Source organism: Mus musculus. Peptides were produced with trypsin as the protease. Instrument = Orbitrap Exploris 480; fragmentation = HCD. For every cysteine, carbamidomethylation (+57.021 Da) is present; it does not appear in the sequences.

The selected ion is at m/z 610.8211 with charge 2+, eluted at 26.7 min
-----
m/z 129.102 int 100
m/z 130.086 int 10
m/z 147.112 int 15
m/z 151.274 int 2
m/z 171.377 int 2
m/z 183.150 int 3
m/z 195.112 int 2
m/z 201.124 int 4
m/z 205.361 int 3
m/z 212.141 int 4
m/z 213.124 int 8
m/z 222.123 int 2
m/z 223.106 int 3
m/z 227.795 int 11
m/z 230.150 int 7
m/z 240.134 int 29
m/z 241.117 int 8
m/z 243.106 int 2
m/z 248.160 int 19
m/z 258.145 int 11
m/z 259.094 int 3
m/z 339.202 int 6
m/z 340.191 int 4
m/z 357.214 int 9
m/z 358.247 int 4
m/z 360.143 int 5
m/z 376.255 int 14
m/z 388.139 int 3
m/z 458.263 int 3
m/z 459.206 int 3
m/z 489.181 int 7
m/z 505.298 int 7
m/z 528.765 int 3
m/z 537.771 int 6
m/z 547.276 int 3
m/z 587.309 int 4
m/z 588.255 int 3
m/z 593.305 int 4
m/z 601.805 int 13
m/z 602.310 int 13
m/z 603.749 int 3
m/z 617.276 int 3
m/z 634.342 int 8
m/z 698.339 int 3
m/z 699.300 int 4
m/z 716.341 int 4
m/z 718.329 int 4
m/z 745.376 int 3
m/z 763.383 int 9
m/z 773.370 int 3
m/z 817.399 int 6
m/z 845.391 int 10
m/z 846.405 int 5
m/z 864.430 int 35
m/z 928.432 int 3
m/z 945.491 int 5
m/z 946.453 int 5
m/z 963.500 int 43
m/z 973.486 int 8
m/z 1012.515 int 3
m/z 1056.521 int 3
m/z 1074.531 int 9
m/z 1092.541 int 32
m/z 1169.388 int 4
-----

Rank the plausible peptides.
KEVTEEEKTK
How sure: very strong, 99%
Also possible: none

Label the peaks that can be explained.
129.102: y1-H2O | 130.086: y1-NH3 | 147.112: y1 | 201.124: internal VT | 230.150: a2 | 240.134: b2-H2O | 241.117: b2-NH3 | 248.160: y2 | 258.145: b2 | 259.094: internal EE | 339.202: b3-H2O | 340.191: b3-NH3 | 357.214: b3 | 358.247: y3-H2O | 360.143: internal TEE | 376.255: y3 | 458.263: b4 | 459.206: internal EVTE | 489.181: internal TEEE | 505.298: y4 | 528.765: b9-H2O 2+ | 537.771: b9 2+ | 587.309: b5 | 602.310: p-NH3 2+ | 634.342: y5 | 698.339: b6-H2O | 716.341: b6 | 745.376: y6-H2O | 763.383: y6 | 817.399: a7 | 845.391: b7 | 864.430: y7 | 945.491: y8-H2O | 963.500: y8 | 973.486: b8 | 1056.521: b9-H2O | 1074.531: b9 | 1092.541: y9

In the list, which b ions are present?
b2, b3, b4, b5, b6, b7, b8 and b9.